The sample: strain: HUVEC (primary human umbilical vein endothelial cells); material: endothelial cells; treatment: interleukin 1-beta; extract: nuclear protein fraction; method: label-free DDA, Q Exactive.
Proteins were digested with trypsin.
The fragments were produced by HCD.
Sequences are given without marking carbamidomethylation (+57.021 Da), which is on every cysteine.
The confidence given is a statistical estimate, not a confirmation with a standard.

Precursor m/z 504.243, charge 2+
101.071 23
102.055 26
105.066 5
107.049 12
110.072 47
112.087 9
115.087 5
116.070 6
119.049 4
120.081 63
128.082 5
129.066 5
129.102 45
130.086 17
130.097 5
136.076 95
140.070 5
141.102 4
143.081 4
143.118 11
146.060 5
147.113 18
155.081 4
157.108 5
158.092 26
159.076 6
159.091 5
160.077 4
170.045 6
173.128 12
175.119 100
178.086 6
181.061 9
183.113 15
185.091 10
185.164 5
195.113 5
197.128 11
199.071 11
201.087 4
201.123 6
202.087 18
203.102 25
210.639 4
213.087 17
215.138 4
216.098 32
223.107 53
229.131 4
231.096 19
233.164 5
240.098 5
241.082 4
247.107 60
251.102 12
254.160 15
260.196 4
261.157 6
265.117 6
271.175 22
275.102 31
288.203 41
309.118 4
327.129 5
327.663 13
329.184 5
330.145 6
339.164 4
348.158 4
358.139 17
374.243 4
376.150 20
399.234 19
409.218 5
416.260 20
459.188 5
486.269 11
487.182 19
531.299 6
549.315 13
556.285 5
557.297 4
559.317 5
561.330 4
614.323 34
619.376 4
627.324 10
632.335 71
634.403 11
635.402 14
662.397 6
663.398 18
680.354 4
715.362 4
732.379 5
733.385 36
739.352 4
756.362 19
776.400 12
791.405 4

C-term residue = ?
Arginine [R].

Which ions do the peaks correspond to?
175.119 [y1 +R], 288.203 [y2 +L], 416.260 [y3 +Q], 632.335 [y5 +ES], 733.385 [y6 +T], 275.102 [b2 +[Gln->pyro-Glu]-QY], 376.150 [b3 +T], 157.108 [y1-H2O], 158.092 [y1-NH3], 271.175 [y2-NH3], 399.234 [y3-NH3], 486.269 [y4-NH3], 614.323 [y5-H2O], 358.139 [b3-H2O], 487.182 [b4-H2O], 247.107 [a2], 348.158 [a3], 203.102 [TE-CO internal], 213.087 [TE-H2O internal], 216.098 [SQ internal], 231.096 [TE internal], 265.117 [YT internal], 329.184 [SQL internal], 101.071 [immonium Q], 102.055 [immonium E], 112.087 [immonium R-NH3], 136.076 [immonium Y]

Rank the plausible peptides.
1. [Gln->pyro-Glu]-QYTESQLR - firm